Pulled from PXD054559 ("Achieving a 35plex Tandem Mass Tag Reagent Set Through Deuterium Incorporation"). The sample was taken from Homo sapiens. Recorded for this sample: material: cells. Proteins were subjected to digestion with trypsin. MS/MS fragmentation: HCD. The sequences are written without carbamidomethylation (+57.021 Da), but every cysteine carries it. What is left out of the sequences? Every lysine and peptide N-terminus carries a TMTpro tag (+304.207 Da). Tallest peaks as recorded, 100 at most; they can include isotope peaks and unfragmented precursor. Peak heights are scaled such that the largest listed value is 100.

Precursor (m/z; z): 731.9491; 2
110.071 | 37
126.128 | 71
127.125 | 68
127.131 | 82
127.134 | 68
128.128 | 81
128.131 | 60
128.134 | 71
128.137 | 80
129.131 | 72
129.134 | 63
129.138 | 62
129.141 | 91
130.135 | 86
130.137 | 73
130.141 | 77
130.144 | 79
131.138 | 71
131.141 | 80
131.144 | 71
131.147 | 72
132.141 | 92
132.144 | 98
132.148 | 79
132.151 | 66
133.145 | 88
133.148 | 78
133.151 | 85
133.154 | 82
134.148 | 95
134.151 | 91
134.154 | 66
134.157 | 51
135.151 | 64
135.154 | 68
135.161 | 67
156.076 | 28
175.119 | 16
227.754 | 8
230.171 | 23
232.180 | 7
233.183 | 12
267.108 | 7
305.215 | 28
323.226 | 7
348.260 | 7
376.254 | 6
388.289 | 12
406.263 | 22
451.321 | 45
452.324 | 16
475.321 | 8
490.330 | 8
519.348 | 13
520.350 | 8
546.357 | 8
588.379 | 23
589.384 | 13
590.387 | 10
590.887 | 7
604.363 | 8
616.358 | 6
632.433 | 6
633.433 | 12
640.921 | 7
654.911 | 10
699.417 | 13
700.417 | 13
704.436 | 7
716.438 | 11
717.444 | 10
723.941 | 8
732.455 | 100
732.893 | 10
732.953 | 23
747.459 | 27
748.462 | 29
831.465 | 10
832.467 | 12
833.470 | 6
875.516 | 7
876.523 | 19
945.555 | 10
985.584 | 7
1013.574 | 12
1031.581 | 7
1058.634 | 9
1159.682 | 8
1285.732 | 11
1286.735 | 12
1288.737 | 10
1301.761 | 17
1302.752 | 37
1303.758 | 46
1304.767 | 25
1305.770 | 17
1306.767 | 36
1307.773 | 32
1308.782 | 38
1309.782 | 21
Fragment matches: 110.071: immonium H | 126.128: reporter | 127.125: reporter | 127.131: reporter | 127.134: reporter | 128.128: reporter | 128.131: reporter | 128.134: reporter | 128.137: reporter | 129.131: reporter | 129.134: reporter | 129.138: reporter | 129.141: reporter | 130.135: reporter | 130.137: reporter | 130.141: reporter | 130.144: reporter | 131.138: reporter | 131.141: reporter | 131.144: reporter | 131.147: reporter | 132.141: reporter | 132.144: reporter | 132.148: reporter | 132.151: reporter | 133.145: reporter | 133.148: reporter | 133.151: reporter | 133.154: reporter | 134.148: reporter | 134.151: reporter | 134.154: reporter | 134.157: reporter | 135.151: reporter | 135.154: reporter | 135.161: reporter | 305.215: whole tag | 406.263: b1 | 451.321: y1 | 452.324: y1+i | 519.348: b2 | 520.350: b2+i | 588.379: y2 | 589.384: y2+i | 590.387: y2+2i | 632.433: b3 | 699.417: y3-17 | 716.438: y3 | 747.459: b4 | 831.465: y4 | 875.516: b5
Shortlist:
- TLIDQHK (99%)
Modified residues: only the fixed ones | Calculated mass: 1461.8801 Da | Error: +2.5 ppm | Matched intensity: 79% | Cleavages seen: 6 of 6 | Protein match: Dystonin (DST, Q03001) | Protein positions: 6960-6966 | Organism: Homo sapiens | Precursor neutral mass: 1461.884 Da | Order not fixed by the main ion series: none